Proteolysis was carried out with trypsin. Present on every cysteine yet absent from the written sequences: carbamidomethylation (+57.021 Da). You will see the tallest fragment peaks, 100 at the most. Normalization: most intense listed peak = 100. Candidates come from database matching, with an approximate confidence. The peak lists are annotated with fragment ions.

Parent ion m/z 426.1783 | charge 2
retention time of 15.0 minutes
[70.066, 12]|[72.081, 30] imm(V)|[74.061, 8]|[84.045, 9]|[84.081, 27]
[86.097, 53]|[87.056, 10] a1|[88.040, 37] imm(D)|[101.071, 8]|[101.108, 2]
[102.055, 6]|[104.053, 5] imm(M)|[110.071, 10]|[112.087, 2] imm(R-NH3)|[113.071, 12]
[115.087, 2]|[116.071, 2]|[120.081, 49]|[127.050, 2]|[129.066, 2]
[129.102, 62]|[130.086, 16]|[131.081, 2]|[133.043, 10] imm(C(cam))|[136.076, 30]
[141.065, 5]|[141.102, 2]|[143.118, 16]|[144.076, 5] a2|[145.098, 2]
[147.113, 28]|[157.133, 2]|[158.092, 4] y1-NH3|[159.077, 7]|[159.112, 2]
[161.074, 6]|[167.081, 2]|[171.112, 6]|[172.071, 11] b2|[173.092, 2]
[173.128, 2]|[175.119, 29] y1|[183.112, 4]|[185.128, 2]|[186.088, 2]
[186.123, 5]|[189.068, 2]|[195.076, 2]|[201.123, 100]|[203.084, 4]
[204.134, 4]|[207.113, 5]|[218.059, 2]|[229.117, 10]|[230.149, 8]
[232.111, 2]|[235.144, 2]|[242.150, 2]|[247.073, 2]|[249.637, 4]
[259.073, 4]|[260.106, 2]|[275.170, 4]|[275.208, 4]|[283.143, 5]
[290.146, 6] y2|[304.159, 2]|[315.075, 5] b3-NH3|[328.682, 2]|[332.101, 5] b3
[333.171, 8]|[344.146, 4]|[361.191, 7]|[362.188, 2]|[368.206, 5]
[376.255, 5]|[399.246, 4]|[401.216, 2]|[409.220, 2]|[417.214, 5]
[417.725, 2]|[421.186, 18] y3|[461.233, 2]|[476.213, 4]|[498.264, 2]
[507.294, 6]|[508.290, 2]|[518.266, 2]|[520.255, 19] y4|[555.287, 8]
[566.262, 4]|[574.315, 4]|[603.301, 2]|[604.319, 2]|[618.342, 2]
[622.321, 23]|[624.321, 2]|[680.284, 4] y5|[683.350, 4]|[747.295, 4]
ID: NGCVMDR (near certain, 98%)
Modifications: only the fixed ones | Calculated mass: 850.3426 Da | Matched intensity: 22% | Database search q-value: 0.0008 | Observed mass: 850.342 Da